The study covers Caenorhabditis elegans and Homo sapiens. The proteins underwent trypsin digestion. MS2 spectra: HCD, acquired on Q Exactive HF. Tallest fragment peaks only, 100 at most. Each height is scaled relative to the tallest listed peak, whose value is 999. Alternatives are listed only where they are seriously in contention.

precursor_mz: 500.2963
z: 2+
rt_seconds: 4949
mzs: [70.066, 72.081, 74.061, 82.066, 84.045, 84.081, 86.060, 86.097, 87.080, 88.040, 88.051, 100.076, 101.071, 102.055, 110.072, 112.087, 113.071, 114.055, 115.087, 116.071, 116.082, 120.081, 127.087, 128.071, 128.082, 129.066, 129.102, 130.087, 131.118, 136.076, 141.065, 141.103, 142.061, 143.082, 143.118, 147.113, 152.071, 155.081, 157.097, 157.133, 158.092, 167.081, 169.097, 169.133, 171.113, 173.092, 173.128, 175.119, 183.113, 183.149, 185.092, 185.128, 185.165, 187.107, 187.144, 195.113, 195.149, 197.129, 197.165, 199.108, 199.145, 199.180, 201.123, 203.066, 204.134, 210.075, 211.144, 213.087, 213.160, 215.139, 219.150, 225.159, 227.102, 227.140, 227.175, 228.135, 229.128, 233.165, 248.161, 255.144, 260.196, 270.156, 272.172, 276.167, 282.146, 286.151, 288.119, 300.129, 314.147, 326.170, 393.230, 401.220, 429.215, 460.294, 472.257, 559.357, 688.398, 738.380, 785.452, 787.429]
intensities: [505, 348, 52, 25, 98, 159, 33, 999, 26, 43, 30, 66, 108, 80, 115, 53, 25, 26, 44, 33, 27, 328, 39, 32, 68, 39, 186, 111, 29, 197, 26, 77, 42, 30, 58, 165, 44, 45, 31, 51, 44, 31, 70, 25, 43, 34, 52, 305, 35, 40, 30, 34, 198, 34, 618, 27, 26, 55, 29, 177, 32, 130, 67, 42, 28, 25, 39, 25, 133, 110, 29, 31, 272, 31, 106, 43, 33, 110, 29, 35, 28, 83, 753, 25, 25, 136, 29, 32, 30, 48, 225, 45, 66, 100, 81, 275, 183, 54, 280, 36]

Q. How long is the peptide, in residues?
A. 9 amino acid residues.

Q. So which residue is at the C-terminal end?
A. R = arginine.

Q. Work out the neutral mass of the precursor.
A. The calculation (m/z − 1.00728) × 2 returns 998.578 Da.

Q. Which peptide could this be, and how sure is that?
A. TIPEVTIAR - confident, 99%

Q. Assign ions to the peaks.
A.
immonium L/I	86.10
a2	187.14
immonium P	70.07
immonium V	72.08
y1	175.12
y7	785.45
y5	559.36
internal PE	227.10
y7^2+	393.23
y6	688.40
internal PE-CO	199.11
b2	215.14
immonium E-H2O	84.05
immonium E	102.06
internal VT	201.12
b2-H2O	197.13
immonium R-NH3	112.09
internal VT-CO	173.13
a1	74.06
internal IA-CO	157.13
internal PEV	326.17
y1-NH3	158.09
internal IP-CO	183.15
internal IP	211.14
internal VT-H2O	183.11
internal IA	185.13
y2-NH3	229.13

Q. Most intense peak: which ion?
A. m/z 86.097 is immonium L/I: the immonium ion of leucine or isoleucine.

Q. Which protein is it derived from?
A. F-box associated domain-containing protein (CELE_T05F1.2, Q9XUR4, Caenorhabditis elegans), residues 274 to 282.

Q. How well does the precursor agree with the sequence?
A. +2.0 ppm, based on a calculated m/z of 500.2953.

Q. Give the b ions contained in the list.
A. b2.